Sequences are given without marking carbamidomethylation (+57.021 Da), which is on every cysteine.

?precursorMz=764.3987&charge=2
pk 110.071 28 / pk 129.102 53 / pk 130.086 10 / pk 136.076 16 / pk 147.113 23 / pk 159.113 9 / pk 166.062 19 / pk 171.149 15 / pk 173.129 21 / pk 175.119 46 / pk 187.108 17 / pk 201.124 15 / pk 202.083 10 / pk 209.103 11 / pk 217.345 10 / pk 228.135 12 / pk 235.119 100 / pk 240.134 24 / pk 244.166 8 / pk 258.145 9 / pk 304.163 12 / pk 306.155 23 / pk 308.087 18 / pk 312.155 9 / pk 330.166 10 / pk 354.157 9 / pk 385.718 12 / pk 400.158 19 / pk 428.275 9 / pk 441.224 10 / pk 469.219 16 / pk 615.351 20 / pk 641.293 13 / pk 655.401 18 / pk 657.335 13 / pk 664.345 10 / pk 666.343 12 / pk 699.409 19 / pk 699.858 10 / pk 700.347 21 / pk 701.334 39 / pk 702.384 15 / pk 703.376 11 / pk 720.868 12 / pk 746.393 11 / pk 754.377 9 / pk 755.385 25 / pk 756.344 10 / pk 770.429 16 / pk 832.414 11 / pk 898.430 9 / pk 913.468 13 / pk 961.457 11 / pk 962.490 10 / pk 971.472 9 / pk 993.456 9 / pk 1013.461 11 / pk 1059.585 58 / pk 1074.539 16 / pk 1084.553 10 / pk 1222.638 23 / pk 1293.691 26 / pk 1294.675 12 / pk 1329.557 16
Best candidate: PHAYPFLSPDQKK
Confidence: 99%
Alternatives: none found
Error: -3.5 ppm
Matched intensity: 41%
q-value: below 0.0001
Source protein: Fructose-bisphosphate aldolase (aldoab, Q6P043)
Residues: 2-14
Organism: Danio rerio
Fragment matches: 235.119 -> b2; 1059.585 -> y9; 129.102 -> y1-H2O; 110.071 -> imm(H); 1293.691 -> y11; 755.385 -> p-H2O++; 147.113 -> y1; 1222.638 -> y10; 306.155 -> b3; 615.351 -> y5; 136.076 -> imm(Y); 469.219 -> b4; 702.384 -> y6; 913.468 -> b8; 130.086 -> y1-NH3; 441.224 -> a4

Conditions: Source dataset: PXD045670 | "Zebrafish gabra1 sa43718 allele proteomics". The sample analysed here came from Danio rerio. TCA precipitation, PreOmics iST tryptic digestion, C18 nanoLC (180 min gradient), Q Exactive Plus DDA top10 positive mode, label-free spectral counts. Sample details: material: whole brain homogenate. Digestion was done with trypsin.